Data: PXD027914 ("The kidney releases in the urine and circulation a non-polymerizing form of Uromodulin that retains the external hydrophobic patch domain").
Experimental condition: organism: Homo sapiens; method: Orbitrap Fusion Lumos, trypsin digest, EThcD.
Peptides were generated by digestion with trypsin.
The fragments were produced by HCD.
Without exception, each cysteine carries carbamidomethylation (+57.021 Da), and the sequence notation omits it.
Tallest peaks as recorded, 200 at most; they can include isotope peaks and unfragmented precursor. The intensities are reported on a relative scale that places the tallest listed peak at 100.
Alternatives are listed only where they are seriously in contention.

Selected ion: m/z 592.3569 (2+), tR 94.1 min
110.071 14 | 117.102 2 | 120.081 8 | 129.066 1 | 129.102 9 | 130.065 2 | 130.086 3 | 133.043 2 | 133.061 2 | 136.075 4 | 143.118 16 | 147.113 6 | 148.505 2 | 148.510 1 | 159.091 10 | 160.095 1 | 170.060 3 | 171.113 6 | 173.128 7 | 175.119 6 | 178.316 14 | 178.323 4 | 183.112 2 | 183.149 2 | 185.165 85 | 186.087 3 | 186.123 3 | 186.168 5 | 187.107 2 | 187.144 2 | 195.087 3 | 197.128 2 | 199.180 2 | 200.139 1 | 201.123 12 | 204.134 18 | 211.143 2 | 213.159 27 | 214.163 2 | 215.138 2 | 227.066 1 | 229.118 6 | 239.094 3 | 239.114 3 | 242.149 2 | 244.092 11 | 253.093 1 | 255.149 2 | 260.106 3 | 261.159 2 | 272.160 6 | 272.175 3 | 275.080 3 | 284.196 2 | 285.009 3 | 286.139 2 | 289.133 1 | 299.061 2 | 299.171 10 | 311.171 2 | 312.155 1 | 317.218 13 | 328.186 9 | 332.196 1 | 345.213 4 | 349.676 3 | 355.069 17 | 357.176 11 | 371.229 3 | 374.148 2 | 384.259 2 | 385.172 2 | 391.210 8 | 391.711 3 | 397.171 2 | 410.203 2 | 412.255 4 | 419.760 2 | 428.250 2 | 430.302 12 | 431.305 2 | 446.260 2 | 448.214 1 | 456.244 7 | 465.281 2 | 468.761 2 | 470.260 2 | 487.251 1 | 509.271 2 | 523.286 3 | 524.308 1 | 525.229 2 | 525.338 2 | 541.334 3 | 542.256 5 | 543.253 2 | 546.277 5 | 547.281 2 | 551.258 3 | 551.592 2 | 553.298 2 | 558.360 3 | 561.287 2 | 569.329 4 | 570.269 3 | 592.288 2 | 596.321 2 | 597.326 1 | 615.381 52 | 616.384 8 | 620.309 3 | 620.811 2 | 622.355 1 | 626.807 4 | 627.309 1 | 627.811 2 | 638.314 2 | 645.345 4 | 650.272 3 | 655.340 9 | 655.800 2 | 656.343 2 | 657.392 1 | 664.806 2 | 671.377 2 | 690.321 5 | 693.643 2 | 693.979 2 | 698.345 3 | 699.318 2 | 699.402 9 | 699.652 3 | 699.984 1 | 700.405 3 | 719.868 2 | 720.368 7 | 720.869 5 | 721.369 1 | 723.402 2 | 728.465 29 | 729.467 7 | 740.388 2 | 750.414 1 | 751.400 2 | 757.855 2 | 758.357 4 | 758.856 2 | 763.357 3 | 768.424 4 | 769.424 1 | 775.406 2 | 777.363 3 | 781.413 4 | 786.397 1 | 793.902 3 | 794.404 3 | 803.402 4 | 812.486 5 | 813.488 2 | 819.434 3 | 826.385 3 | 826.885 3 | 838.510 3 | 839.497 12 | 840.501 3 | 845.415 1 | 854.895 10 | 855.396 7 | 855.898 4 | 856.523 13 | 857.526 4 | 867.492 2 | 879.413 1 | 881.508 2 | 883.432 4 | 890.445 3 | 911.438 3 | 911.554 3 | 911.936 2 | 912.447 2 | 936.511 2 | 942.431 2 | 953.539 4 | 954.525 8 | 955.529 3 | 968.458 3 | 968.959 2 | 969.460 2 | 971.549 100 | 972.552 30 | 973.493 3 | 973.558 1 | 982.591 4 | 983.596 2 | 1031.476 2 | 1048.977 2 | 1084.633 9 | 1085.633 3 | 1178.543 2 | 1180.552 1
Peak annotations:
mz,ion
147.11,y1 +K
204.13,y2 +G
317.22,y3 +L
430.30,y4 +L
558.36,y5 +Q
615.38,y6 +G
728.47,y7 +L
856.52,y8 +Q
971.55,y9 +D
1084.63,y10 +I
213.16,b2 +VI
328.19,b3 +D
456.24,b4 +Q
569.33,b5 +L
867.49,b8 +GQL
129.10,y1-H2O
130.09,y1-NH3
186.12,y2-H2O
187.11,y2-NH3
541.33,y5-NH3
839.50,y8-NH3
953.54,y9-H2O
954.53,y9-NH3
185.17,a2
428.25,a4
143.12,int. LG-CO
171.11,int. LG
186.09,int. GQ
201.12,int. ID-CO
229.12,int. ID
242.15,int. QL
244.09,int. DQ
284.20,int. LLG
299.17,int. QLG
357.18,int. IDQ
412.26,int. LGQL
470.26,int. IDQL
186.17,a2 M+1
214.16,b2 M+1
431.31,y4 M+1
616.38,y6 M+1
729.47,y7 M+1
840.50,y8-NH3 M+1
857.53,y8 M+1
955.53,y9-NH3 M+1
972.55,y9 M+1
973.56,y9 M+2
1085.63,y10 M+1
Assignment: VIDQLGQLLGK
Confidence in the match: very high
Modifications: none
Calculated mass: 1182.6972 Da
Precursor mass error: +1.7 ppm
Matched intensity: 56%
Order not fixed by the main ion series: none